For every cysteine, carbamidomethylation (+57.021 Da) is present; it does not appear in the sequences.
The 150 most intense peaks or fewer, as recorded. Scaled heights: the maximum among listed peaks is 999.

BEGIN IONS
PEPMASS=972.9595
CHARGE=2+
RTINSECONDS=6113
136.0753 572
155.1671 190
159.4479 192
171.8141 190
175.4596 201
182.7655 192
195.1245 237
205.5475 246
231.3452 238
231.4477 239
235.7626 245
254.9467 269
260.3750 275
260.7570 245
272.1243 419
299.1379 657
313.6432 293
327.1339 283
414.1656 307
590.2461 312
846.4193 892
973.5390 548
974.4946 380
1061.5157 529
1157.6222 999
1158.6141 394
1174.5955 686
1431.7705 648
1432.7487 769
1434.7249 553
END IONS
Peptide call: YYSLDELSQGGVEEDLK
Confidence: 0.90
Molecular formula: C85H129N19O33 | Calculated monoisotopic mass: 1943.9000 Da | Matched intensity: 32% | Bond coverage: 5 of 16 | Source protein: Serine/threonine-protein phosphatase CPPED1 (Cpped1, Q8BFS6) | Position in protein: 291-307 | Order not shown by the fragments: L4-E6, S8-Q9, G10-K17
Matched peaks:
- immonium Y, 136.0753
- a2, 299.1379
- b2, 327.1339
- b3, 414.1656
- y8, 846.4193
- y10, 1061.5157
- y11, 1174.5955

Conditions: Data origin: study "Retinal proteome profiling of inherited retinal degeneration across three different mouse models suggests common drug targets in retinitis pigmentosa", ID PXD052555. The sample originates from Mus musculus. Experimental condition: material: retina; genotype: wild type; health: healthy; time: postnatal day 38; setting: dark rearing to postnatal day 28, then cyclic light rearing for 9 days; sex: female. The proteins underwent trypsin digestion. These are HCD spectra acquired on Q Exactive.